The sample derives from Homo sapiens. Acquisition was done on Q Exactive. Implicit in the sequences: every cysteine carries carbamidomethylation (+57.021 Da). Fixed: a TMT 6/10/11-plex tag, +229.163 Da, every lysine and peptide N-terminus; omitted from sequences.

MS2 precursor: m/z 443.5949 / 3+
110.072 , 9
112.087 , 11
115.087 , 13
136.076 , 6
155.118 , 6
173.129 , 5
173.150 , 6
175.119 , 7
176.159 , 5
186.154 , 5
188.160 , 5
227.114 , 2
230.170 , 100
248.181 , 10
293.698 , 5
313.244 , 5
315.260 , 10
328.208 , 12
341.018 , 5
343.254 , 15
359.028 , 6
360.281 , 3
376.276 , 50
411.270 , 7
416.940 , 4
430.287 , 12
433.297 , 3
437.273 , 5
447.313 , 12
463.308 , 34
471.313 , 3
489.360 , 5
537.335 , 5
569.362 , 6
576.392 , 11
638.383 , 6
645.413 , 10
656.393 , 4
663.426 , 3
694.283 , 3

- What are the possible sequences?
  LSRS(+79.97)LSK, very high

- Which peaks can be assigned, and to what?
  376.276 [y1]; 463.308 [y2]; 576.392 [y3]; 343.254 [b1]; 430.287 [b2]; 293.698 [b3 2+]; 645.413 [y4-H3PO4]; 569.362 [b3-NH3]; 328.208 [b4-H3PO4 2+]; 315.260 [a1]; 112.087 [imm R-NH3]; 230.170 [whole tag]

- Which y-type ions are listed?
  y1, y2 and y3.

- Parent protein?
  Ankyrin repeat and SAM domain-containing protein 1A (ANKS1A, Q92625), residues 619 to 625.